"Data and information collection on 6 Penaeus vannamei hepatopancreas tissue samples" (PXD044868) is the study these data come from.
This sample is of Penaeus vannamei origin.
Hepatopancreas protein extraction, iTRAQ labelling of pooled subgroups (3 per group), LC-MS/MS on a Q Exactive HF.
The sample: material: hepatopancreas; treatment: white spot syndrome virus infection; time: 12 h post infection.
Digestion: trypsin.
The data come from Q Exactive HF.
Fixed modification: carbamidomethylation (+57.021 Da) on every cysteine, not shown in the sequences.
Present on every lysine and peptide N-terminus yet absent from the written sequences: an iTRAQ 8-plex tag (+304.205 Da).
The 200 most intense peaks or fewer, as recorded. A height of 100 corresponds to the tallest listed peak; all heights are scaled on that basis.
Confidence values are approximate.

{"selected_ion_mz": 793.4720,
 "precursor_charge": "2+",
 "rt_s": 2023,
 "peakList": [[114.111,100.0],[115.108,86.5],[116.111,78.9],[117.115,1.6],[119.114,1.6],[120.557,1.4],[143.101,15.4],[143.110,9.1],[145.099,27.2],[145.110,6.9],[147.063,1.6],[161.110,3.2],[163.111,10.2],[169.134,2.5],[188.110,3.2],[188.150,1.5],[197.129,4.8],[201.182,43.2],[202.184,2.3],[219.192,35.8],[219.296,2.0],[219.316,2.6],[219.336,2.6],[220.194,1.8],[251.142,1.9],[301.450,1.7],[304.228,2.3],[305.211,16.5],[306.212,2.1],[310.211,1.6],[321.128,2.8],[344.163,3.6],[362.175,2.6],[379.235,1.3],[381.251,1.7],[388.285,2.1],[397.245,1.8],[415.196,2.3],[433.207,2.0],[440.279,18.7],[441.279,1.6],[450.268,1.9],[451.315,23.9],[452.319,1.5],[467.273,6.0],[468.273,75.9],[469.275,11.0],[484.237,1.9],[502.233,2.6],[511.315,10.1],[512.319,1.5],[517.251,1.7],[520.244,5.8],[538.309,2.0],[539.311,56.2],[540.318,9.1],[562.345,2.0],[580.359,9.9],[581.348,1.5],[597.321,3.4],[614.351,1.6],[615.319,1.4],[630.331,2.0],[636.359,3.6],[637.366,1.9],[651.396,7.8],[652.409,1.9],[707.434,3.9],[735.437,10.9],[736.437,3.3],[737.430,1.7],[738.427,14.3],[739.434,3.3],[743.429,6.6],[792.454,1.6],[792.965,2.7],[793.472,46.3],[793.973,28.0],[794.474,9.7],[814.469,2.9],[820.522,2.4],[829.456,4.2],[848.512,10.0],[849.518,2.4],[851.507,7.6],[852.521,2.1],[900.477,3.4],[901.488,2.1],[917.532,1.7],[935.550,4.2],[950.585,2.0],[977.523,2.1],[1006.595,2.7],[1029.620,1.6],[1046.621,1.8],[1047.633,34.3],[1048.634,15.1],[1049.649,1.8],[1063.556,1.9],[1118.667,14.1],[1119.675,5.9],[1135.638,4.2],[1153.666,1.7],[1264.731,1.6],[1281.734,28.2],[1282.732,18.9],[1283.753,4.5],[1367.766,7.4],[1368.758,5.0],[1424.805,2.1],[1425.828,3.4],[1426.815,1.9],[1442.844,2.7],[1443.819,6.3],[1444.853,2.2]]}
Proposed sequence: YAPVISAEK (confident)
Mods: only the fixed ones
Matched intensity: 70%
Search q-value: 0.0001
Cleavage: one end was not made by the enzyme
Explained peaks: y1 at 451.315, y2 at 580.359, y3 at 651.396, y4 at 738.427, y5 at 851.507, y6 at 950.585, y7 at 1047.633, y8 at 1118.667, b1 at 468.273, b2 at 539.311, b3 at 636.359, b4 at 735.437, b5 at 848.512, b6 at 935.550, b7 at 1006.595, b8 at 1135.638, y2-18 at 562.345, y6-17^2 at 467.273, y7-18 at 1029.620, b6-18 at 917.532, a1 at 440.279, a2 at 511.315, a4 at 707.434, a5 at 820.522, parent^2 at 793.472, int. PV-28 at 169.134, int. PV at 197.129, int. PVI at 310.211, int. APVI at 381.251, int. PVIS at 397.245, int. PVISAE at 597.321, cleaved tag at 305.211, reporter at 114.111, reporter at 115.108, reporter at 116.111, reporter at 117.115, reporter at 119.114, cleaved tag 13C at 306.212, a1 13C at 441.279, y1 13C at 452.319, b1 13C at 469.275, a2 13C at 512.319, b2 13C at 540.318, b3 13C at 637.366, b4 13C at 736.437, y4 13C at 739.434, parent^2 13C at 793.973, parent^2 13C2 at 794.474, b5 13C at 849.518, y7 13C at 1048.634, y8 13C at 1119.675